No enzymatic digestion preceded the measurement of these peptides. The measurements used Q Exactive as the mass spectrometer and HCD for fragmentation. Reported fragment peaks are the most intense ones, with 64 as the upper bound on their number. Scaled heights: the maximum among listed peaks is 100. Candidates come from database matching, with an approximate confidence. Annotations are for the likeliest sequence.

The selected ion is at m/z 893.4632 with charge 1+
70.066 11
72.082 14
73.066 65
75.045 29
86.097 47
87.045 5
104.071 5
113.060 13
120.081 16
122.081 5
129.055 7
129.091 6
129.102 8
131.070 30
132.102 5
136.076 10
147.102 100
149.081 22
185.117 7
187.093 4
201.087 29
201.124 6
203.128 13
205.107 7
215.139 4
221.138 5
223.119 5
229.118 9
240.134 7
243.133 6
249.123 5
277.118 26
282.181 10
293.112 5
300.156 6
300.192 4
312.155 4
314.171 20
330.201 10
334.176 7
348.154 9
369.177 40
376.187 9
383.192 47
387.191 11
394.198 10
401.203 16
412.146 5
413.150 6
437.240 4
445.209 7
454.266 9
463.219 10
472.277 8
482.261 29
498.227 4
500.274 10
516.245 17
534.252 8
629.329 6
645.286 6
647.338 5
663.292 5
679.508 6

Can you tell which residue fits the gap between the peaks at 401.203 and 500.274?
The separation is 99.071, consistent with valine (V) at residue mass 99.068.

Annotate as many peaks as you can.
394.198,y3
201.087,b2
314.171,b3
401.203,b4
500.274,b5
647.338,b6
229.118,y2-H2O
376.187,y3-H2O
383.192,b4-H2O
482.261,b5-H2O
629.329,b6-H2O
472.277,a5
282.181,ISV-H2O internal
300.192,ISV internal
334.176,SVF internal
463.219,SVFE internal
72.082,immonium V
86.097,immonium L/I
120.081,immonium F

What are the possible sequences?
1) AEISVFEV: 99%

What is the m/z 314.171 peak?
For m/z 314.171, the assignment is b3: the first 3 residues (AEI), charge 1+.

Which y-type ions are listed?
y3.

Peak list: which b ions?
b2, b3, b4, b5 and b6.